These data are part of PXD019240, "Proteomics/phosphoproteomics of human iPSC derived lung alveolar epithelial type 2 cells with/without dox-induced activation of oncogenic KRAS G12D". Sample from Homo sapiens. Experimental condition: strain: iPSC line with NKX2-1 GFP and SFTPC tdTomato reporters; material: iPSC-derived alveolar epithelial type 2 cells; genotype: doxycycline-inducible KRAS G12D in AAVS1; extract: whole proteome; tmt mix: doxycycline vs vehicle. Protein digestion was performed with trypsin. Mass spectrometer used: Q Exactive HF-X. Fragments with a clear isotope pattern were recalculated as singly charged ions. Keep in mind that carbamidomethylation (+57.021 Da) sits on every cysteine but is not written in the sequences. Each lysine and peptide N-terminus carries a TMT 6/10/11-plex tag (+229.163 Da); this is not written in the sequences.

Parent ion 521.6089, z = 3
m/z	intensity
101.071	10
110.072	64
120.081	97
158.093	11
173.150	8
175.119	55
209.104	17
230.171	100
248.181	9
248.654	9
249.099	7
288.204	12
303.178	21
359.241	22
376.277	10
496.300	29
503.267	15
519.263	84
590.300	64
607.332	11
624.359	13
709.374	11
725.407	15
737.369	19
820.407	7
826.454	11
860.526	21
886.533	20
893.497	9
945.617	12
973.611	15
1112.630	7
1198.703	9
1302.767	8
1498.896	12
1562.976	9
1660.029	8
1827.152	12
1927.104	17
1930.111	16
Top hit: SSDAFTTQHALR (confidence 99%)
Modified residues: only the fixed ones | Elemental formula: C64[13C]4H108N19[15N]O22 | Error: -0.2 ppm | Bonds covered: 9 of 11 | Protein match: Chromosome-associated kinesin KIF4A (KIF4A, O95239) | Measured neutral mass: 1561.805 Da | Order not shown by the fragments: S1-D3
Marked peaks:
101.071	immonium Q
110.072	immonium H
120.081	immonium F
158.093	y1-17
175.119	y1
209.104	int. HA
230.171	whole tag
248.654	y4^2
288.204	y2
359.241	y3
496.300	y4
519.263	b3
590.300	b4
607.332	y5-17
624.359	y5
709.374	a5
725.407	y6
737.369	b5
820.407	b6-18
826.454	y7